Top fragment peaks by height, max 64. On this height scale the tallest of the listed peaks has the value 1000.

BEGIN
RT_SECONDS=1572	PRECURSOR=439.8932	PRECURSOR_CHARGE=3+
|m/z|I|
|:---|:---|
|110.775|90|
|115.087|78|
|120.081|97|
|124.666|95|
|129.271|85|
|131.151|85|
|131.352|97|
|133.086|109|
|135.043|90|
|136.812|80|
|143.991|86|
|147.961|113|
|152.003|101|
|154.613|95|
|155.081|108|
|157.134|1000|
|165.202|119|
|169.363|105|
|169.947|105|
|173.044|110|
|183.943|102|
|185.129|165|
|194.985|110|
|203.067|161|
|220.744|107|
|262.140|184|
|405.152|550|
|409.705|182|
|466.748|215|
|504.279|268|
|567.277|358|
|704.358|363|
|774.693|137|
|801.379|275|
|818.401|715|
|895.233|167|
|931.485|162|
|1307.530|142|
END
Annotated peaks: {"y2 +DK": 262.140, "y4 +NK": 504.279, "y6 +AE": 704.358, "y7 +N": 818.401, "y7(2+)": 409.705, "y8 +I": 931.485, "y10(2+) +SD": 567.277, "b2 +AL": 185.129, "y7-NH3": 801.379, "a2": 157.134, "internal SD": 203.067}
Best candidate: ALSDINAENKDK - very high, 99%
Chemical formula: C54H92N16O22
Theoretical neutral mass: 1316.6572 Da
Precursor mass error: +0.4 ppm
Residues the ladder does not order: A1-L2, S3-D4, A7-E8, N9-K10, D11-K12

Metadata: This sample is of Streptococcus pneumoniae origin. Sample details: strain: CCUG 17113; material: intact cells (surface-shaved peptides); medium: Columbia agar with 5% horse blood; time: 18 h (stationary phase); extract: trypsin surface shaving; method: Orbitrap Fusion Lumos, DDA. Protease used: trypsin.